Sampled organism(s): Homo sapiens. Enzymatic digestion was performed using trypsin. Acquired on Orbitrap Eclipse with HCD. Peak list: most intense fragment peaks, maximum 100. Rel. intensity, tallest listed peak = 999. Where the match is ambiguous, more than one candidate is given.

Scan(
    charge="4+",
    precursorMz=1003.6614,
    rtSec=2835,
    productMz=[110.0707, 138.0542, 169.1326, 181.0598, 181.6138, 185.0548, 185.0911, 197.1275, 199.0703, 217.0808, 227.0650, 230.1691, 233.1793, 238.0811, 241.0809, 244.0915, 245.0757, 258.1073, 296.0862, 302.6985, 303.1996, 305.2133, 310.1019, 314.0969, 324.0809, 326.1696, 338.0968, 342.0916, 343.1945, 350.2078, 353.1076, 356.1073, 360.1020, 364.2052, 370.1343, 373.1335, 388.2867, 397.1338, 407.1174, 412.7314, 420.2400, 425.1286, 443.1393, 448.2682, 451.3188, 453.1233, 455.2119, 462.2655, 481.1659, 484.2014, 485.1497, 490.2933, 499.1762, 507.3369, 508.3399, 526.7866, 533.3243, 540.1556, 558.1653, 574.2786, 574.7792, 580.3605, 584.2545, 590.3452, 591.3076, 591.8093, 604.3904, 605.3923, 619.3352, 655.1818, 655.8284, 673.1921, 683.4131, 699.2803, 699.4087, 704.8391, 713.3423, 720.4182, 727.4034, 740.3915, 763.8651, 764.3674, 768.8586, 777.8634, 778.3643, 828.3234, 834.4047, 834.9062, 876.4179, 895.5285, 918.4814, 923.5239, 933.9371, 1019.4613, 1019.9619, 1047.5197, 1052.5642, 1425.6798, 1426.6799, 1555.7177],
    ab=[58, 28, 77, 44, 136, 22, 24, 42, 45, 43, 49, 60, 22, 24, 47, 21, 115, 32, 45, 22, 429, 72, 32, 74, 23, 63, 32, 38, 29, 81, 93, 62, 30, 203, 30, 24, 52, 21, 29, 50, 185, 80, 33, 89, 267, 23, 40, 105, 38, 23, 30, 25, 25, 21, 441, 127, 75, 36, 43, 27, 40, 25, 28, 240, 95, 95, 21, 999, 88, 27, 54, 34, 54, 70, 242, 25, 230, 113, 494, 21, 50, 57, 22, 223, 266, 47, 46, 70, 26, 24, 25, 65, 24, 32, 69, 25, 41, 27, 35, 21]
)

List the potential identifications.
(+304.21)-DLGHPVEEEDELES(+79.97)GDQEDEDDES(+79.97)EDPGK(+304.21)
How sure: 0.99

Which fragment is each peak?
451.3188 (y1) | 508.3399 (y2) | 605.3923 (y3) | 303.1996 (y3^2) | 720.4182 (y4) | 420.2400 (b1) | 533.3243 (b2) | 590.3452 (b3) | 727.4034 (b4) | 364.2052 (b4^2) | 412.7314 (b5^2) | 923.5239 (b6) | 462.2655 (b6^2) | 1052.5642 (b7) | 526.7866 (b7^2) | 591.3076 (b8^2) | 655.8284 (b9^2) | 1425.6798 (b10) | 713.3423 (b10^2) | 777.8634 (b11^2) | 834.4047 (b12^2) | 918.4814 (y6-98) | 1047.5197 (y7-98) | 768.8586 (b11-18^2) | 1019.4613 (b16-98^2) | 699.4087 (a4) | 895.5285 (a6) | 169.1326 (int(PV-28)) | 197.1275 (int(PV)) | 217.0808 (int(ED-28)) | 227.0650 (int(ED-18)) | 244.0915 (int(DQ)) | 245.0757 (int(ED)) | 258.1073 (int(QE)) | 326.1696 (int(PVE)) | 342.0916 (int(DED-18)) | 360.1020 (int(DED)) | 373.1335 (int(DQE)) | 455.2119 (int(PVEE)) | 584.2545 (int(PVEEE)) | 699.2803 (int(PVEEED)) | 110.0707 (immonium H) | 305.2133 (whole tag) | 591.8093 (b8^2 13C) | 778.3643 (b11^2 13C) | 834.9062 (b12^2 13C) | 1019.9619 (b16-98^2 13C) | 1426.6799 (b10 13C)

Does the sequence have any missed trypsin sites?
Zero.

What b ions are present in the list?
b1, b2, b3, b4, b5, b6, b7, b8, b9, b10, b11 and b12.